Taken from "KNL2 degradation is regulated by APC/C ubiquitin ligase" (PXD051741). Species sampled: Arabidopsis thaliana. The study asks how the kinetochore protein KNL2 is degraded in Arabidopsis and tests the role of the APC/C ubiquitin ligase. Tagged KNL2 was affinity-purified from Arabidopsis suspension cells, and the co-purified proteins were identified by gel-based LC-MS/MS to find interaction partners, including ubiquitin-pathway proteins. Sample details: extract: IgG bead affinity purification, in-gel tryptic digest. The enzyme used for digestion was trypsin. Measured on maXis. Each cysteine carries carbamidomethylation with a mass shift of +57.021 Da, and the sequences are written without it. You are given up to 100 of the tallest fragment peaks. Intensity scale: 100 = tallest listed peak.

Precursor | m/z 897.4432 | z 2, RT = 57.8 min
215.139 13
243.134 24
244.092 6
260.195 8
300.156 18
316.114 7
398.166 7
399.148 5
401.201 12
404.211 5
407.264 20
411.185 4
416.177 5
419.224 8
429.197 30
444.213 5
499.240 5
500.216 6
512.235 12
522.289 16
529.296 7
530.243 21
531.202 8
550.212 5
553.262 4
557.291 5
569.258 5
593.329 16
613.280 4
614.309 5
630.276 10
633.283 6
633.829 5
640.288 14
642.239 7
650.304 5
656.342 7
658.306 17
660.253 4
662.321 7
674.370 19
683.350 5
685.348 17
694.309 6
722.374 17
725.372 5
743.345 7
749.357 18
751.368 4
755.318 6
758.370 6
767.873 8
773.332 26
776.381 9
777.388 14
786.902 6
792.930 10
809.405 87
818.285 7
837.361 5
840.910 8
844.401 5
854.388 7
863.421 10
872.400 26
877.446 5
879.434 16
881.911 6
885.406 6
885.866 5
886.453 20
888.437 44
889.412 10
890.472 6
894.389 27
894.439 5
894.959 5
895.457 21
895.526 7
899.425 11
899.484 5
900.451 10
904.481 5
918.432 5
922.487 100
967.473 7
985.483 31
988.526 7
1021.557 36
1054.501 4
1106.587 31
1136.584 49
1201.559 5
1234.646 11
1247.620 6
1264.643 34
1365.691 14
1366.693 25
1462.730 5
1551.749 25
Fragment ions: 215.139 a2, 243.134 b2, 244.092 internal-QD, 260.195 y2, 300.156 b3, 316.114 internal-EGE, 401.201 a4, 407.264 y3, 411.185 b4-H2O, 416.177 internal-GETQ, 429.197 b4, 444.213 internal-TQDV, 512.235 b5-H2O, 522.289 y4, 530.243 b5, 593.329 y5, 640.288 b6-H2O, 658.306 b6, 683.350 y12++, 722.374 y6, 755.318 b7-H2O, 767.873 y14-NH3++, 773.332 b7, 776.381 y14++, 809.405 y7, 840.910 y15++, 844.401 a8, 854.388 b8-H2O, 872.400 b8, 888.437 precursor-H2O++, 904.481 y8-H2O, 922.487 y8, 967.473 b9-H2O, 985.483 b9, 1021.557 y9, 1054.501 b10-H2O, 1136.584 y10, 1201.559 b11, 1247.620 y11-NH3, 1264.643 y11, 1365.691 y12, 1551.749 y14
Matches:
- LEGETQDVLSEADFLK 99%
Formula: C78H124N18O30
Precursor error: -0.7 ppm
Cleavages seen: 14 of 15
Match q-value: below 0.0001
Precursor neutral mass: 1792.872 Da
Order taken from the database: L15-K16